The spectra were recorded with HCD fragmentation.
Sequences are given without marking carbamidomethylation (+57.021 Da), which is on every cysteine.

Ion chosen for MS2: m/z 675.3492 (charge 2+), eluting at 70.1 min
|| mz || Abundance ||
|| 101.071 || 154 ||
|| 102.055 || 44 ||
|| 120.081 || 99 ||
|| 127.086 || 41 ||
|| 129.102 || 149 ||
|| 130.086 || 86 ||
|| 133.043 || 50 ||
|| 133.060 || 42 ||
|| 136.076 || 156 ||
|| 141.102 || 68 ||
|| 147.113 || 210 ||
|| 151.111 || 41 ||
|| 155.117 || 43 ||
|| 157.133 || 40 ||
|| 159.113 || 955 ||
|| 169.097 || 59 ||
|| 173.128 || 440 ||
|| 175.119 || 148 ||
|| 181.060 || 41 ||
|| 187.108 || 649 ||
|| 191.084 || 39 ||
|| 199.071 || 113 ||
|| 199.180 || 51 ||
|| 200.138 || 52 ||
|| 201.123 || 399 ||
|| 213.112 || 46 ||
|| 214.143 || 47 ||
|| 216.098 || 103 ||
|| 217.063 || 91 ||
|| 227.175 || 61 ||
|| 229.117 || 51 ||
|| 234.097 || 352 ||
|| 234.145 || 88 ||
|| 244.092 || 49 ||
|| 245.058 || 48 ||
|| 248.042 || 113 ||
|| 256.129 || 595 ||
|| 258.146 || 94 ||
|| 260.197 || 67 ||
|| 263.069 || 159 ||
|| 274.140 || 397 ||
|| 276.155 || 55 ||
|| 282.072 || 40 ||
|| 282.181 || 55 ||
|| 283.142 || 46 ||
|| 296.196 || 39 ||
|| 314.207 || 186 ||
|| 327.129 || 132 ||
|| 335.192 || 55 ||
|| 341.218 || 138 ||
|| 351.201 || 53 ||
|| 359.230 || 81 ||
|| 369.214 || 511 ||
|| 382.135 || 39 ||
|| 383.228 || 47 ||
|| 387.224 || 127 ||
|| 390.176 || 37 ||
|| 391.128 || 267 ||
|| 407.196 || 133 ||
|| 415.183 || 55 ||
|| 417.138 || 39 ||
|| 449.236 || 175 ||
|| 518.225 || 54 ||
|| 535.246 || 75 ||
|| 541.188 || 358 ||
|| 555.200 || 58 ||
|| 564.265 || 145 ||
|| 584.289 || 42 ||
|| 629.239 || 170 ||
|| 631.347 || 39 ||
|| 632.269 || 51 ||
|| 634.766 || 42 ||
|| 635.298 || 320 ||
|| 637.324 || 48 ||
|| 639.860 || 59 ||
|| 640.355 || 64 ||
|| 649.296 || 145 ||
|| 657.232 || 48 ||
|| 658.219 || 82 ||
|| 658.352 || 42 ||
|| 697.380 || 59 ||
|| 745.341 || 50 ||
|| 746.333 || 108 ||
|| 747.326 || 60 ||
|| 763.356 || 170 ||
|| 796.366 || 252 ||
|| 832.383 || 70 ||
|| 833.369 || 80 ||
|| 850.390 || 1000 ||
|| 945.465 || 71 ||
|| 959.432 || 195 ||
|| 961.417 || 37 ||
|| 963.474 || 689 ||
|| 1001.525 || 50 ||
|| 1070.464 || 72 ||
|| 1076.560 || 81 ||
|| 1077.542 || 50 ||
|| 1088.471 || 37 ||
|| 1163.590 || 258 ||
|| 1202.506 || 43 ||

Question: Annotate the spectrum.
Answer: y1 (147.113), y2 (234.145), y3 (335.192), y4 (449.236), y5 (564.265), y6 (635.298), y7 (763.356), y8 (850.390), y9 (963.474), y10 (1076.560), y11 (1163.590), b2 (187.108), b3 (274.140), b4 (387.224), y1-H2O (129.102), y1-NH3 (130.086), y7-H2O (745.341), y7-NH3 (746.333), y8-H2O (832.383), y8-NH3 (833.369), y9-H2O (945.465), b2-H2O (169.097), b3-H2O (256.129), b4-H2O (369.214), a2 (159.113), a4 (359.230), internal SI-CO (173.128), internal IL-CO (199.180), internal SI (201.123), internal SQ (216.098), internal IL (227.175), internal SIL-H2O (296.196), internal SIL (314.207), imm Q (101.071)

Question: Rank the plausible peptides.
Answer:
1. SVSILSQADNTSK (0.99)

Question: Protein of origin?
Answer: IgGFc-binding protein (FCGBP, Q9Y6R7), residues 66 to 78.